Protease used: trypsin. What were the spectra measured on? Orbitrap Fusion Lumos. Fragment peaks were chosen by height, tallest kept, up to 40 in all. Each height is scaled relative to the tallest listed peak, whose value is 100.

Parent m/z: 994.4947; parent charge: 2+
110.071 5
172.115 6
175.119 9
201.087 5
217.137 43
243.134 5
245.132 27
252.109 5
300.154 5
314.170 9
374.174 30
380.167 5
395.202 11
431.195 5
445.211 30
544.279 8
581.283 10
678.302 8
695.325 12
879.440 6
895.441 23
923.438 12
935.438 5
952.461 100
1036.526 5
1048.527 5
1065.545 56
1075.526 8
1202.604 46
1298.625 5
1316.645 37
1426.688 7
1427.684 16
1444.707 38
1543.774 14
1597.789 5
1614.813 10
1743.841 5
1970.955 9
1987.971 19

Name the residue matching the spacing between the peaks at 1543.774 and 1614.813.
The peaks are 71.039 apart, matching alanine (A) with residue mass 71.037.

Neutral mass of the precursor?
A neutral mass of 1986.975 Da follows from (m/z − 1.00728) × 2.

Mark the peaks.
175.119	y1 +R
395.202	y3 +GY
581.283	y4 +W
695.325	y5 +N
895.441	y7 +SL
952.461	y8 +G
1065.545	y9 +I
1202.604	y10 +H
1316.645	y11 +N
1444.707	y12 +Q
1543.774	y13 +V
1614.813	y14 +A
1743.841	y15 +E
245.132	b2 +MI
374.174	b3 +E
445.211	b4 +A
544.279	b5 +V
923.438	b8 +QNH
1036.526	b9 +I
678.302	y5-NH3
935.438	y8-NH3
1048.527	y9-NH3
1426.688	y12-H2O
1427.684	y12-NH3
1597.789	y14-NH3
1075.526	b10-H2O
217.137	a2
1987.971	precursor
201.087	internal EA
243.134	internal IE
252.109	internal NH
300.154	internal EAV
314.170	internal IEA
380.167	internal QNH
110.071	Imm-H

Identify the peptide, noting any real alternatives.
MIEAVQNHIGSLNWGYR
Confidence in the match: 99%
Other contenders: nothing close